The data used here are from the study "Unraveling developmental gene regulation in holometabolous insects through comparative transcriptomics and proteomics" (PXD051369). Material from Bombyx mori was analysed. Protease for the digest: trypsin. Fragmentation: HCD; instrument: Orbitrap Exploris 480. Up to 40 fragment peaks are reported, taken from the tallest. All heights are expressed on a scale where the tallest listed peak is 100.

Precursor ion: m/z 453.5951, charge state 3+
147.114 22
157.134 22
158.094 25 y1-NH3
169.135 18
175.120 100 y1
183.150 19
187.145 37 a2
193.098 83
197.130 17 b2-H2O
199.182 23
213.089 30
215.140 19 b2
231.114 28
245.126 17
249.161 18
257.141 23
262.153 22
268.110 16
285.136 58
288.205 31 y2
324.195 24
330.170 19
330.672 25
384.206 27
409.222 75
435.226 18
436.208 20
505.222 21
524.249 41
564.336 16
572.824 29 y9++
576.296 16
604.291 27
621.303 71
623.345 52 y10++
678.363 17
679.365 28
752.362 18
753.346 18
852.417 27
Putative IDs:
1) ITLETLRDEIR | 90%
Mods: none | Molecular formula: C58H103N17O20 | Theoretical neutral mass: 1357.7565 Da | Precursor error: +5.1 ppm | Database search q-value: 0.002 | Source protein: S-adenosylmethionine synthase (733097, Q1HQB5) | Protein positions: 221-231
Another precursor seems to contribute: GYFHVMPDFSR (3+), giving y2 262.153, y3 409.222, b4 505.222, y4 524.249, b5 604.291, y5 621.303